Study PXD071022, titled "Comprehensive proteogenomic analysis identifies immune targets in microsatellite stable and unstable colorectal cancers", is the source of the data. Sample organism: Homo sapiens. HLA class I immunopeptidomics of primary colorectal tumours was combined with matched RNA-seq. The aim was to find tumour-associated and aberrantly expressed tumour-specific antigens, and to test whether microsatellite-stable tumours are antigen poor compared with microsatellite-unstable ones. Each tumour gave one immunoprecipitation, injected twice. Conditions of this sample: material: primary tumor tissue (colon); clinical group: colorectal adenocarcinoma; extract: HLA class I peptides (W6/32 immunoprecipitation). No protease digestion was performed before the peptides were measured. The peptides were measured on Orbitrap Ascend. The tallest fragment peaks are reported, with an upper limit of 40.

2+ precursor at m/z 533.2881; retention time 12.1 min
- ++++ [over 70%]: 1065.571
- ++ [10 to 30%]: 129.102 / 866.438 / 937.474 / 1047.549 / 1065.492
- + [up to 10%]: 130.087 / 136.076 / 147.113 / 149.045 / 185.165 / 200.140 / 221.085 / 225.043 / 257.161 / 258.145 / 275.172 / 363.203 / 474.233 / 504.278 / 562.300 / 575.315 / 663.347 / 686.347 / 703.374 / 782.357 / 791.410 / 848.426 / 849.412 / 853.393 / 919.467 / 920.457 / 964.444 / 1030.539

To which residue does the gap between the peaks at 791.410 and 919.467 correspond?
The two peaks differ by 128.057; this matches glutamine (Q), residue mass 128.059.

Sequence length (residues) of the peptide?
Number of residues: 9.

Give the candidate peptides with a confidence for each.
1. KAFQTSQQK [0.90]

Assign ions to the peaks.
ion	m/z
y1-H2O	129.102
y1-NH3	130.087
y1	147.113
b2	200.140
y2-H2O	257.161
y2-NH3	258.145
y2	275.172
b6	663.347
b7	791.410
y7-H2O	848.426
y7-NH3	849.412
y7	866.438
b8	919.467
y8-NH3	920.457
y8	937.474
prec	1065.571

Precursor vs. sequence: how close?
The expected m/z is 533.2880, making the error +0.2 ppm.